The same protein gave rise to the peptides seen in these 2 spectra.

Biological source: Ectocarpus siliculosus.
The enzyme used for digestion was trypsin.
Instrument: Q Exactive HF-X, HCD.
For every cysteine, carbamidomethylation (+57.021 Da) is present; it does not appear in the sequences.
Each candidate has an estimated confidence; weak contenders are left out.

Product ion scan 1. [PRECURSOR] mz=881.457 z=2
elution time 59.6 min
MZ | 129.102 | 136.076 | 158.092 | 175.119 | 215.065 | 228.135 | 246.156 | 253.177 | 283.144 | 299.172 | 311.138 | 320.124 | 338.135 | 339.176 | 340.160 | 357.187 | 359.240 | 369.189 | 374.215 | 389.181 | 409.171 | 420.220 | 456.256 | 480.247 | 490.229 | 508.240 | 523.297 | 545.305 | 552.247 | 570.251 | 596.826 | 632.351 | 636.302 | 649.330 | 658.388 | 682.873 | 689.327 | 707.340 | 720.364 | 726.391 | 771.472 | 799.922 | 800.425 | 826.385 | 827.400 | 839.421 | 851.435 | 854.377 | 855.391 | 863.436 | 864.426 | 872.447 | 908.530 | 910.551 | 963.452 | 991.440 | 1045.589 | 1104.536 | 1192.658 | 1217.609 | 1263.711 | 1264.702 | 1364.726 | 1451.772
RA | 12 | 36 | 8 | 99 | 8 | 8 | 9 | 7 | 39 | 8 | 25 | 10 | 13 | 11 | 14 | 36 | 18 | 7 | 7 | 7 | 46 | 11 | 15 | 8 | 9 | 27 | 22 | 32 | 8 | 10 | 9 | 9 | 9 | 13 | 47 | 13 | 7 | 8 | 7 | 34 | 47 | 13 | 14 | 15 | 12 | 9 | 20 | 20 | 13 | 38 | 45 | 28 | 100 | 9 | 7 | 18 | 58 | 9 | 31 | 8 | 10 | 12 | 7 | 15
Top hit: YFSTAFHHILGEAIR
Assignment confidence: confident, 99%
Ion assignments: 175.12: y1 | 359.24: y3 | 545.31: y5 | 658.39: y6 | 771.47: y7 | 908.53: y8 | 1045.59: y9 | 523.30: y9²⁺ | 1192.66: y10 | 632.35: y11²⁺ | 682.87: y12²⁺ | 1451.77: y13 | 726.39: y13²⁺ | 799.92: y14²⁺ | 311.14: b2 | 570.25: b5 | 854.38: b7 | 991.44: b8 | 1217.61: b10 | 158.09: y1-NH3 | 552.25: b5-H2O | 283.14: a2 | 826.39: a7 | 963.45: a8 | 872.45: parent-H2O²⁺ | 136.08: imm. Y | 800.43: y14²⁺ M+1

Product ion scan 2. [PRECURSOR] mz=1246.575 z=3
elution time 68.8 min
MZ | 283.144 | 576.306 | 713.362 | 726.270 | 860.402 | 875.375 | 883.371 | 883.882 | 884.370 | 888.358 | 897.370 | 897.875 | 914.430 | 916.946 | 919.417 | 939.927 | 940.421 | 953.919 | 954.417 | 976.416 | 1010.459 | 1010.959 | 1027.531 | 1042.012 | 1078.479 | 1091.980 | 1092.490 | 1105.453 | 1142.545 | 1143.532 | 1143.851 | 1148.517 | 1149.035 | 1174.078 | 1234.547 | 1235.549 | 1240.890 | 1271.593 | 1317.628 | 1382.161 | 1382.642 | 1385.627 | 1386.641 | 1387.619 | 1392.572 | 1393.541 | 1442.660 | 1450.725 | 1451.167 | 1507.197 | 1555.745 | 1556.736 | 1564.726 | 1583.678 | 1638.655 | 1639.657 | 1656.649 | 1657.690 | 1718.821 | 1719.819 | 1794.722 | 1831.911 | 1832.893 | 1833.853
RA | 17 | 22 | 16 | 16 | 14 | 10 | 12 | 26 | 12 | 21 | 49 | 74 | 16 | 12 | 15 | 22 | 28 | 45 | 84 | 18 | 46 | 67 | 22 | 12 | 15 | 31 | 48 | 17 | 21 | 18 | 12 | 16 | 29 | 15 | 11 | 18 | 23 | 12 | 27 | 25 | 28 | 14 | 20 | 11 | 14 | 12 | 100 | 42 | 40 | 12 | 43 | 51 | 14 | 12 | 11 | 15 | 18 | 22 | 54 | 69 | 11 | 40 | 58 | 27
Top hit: YFNDADLHETADYTHIIYIGNEDLNSHSAATAR
Assignment confidence: confident, 99%
Ion assignments: 576.31: y6 | 713.36: y7 | 914.43: y9 | 1027.53: y10 | 1142.55: y11 | 1271.59: y12 | 1385.63: y13 | 1442.66: y14 | 1555.75: y15 | 1718.82: y16 | 1831.91: y17 | 726.27: b6 | 976.42: b8 | 1105.45: b9 | 1392.57: b12 | 1656.65: b14 | 897.37: b15²⁺ | 953.92: b16²⁺ | 1010.46: b17²⁺ | 1091.98: b18²⁺ | 1148.52: b19²⁺ | 1638.66: b14-H2O | 1639.66: b14-NH3 | 888.36: b15-H2O²⁺ | 283.14: a2 | 1240.89: parent-NH3³⁺ | 897.88: b15²⁺ M+1 | 954.42: b16²⁺ M+1 | 1010.96: b17²⁺ M+1 | 1092.49: b18²⁺ M+1 | 1386.64: y13 M+1 | 1556.74: y15 M+1 | 1719.82: y16 M+1

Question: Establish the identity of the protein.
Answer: Uncharacterized protein (Esi_0103_0021, D8LCE7).

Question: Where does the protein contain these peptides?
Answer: YFNDADLHETADYTHIIYIGNEDLNSHSAATAR (159-191), YFSTAFHHILGEAIR (394-408).

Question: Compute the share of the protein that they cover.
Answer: The peptides cover 48 of the 430 residues, i.e. 11%.